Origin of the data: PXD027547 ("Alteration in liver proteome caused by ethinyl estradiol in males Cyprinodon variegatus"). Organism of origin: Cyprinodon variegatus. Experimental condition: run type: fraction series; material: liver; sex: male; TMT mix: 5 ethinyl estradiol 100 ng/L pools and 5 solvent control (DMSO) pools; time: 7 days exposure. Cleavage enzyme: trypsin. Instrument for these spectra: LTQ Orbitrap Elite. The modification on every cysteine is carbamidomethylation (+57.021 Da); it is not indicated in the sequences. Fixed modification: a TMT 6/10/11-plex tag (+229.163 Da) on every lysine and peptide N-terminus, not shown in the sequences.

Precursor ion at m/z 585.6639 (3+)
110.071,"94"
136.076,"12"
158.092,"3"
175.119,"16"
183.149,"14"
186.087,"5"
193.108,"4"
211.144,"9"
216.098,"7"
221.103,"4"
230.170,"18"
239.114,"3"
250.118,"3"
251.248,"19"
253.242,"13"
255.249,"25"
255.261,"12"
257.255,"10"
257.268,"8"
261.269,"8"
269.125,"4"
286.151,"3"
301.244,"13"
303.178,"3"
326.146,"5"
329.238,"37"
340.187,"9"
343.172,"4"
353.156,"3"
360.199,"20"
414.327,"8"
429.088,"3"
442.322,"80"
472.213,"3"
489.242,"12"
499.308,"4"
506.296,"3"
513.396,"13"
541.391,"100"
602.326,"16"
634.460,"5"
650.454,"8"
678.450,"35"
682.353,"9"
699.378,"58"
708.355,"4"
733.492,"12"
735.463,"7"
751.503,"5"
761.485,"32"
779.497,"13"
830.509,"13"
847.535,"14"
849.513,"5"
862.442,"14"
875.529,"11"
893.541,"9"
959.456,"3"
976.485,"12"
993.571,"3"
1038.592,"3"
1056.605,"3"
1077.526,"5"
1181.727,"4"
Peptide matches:
#1 VIVHTNYPLEGQR (99%)
Monoisotopic mass: 1753.9678 Da | Error: +1.2 ppm | Backbone bonds with an ion: 12 of 12 | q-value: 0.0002 | Protein match: Amylo-alpha-1, 6-glucosidase, 4-alpha-glucanotransferase a (A0A3Q2DR60) | Protein positions: 49-61 | Measured neutral mass: 1753.970 Da
Peak labels: imm H (110.071); imm Y (136.076); y_1-NH3 (158.092); y_1 (175.119); int PL-CO (183.149); int GQ (186.087); int PL (211.144); int TN (216.098); int HT-H2O (221.103); whole tag (230.170); int HT (239.114); y_2-NH3 (286.151); a_1 (301.244); y_2 (303.178); b_1 (329.238); int PLE (340.187); y_3-NH3 (343.172); int HTN (353.156); y_3 (360.199); a_2 (414.327); b_2 (442.322); y_4-NH3 (472.213); y_4 (489.242); a_3 (513.396); b_3 (541.391); y_5 (602.326); a_4 (650.454); b_4 (678.450); y_6-NH3 (682.353); y_6 (699.378); a_5 (751.503); b_5-H2O (761.485); b_5 (779.497); y_7 (862.442); b_6-H2O (875.529); b_6 (893.541); y_8-NH3 (959.456); y_8 (976.485); b_7-H2O (1038.592); b_7 (1056.605); y_9 (1077.526)